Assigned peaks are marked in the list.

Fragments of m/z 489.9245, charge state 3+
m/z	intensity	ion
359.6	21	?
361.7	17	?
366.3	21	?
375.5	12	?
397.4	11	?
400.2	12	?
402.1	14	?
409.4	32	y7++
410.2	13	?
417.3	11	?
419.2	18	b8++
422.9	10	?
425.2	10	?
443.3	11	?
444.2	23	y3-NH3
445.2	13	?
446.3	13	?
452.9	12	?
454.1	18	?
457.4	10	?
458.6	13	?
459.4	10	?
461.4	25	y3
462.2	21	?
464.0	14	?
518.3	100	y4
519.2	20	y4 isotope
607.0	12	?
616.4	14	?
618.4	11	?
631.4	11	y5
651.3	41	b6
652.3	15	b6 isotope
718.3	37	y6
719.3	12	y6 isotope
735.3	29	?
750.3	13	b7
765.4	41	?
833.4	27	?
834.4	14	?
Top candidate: LHDEGVVSLGQWK
Match confidence: high, 99%
Other candidates: none
Calculated mass: 1466.7518 Da

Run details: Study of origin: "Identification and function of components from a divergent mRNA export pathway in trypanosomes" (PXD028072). Origin (species): Trypanosoma cruzi Dm28c. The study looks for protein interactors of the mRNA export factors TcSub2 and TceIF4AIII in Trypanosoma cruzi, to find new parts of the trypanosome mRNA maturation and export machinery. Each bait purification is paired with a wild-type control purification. Experimental condition: strain: Dm28c; genotype: wild type. The digestion used trypsin. Mass spectrometer used: LTQ Orbitrap XL ETD. Fragment masses are of low resolution, good to about 0.5 m/z.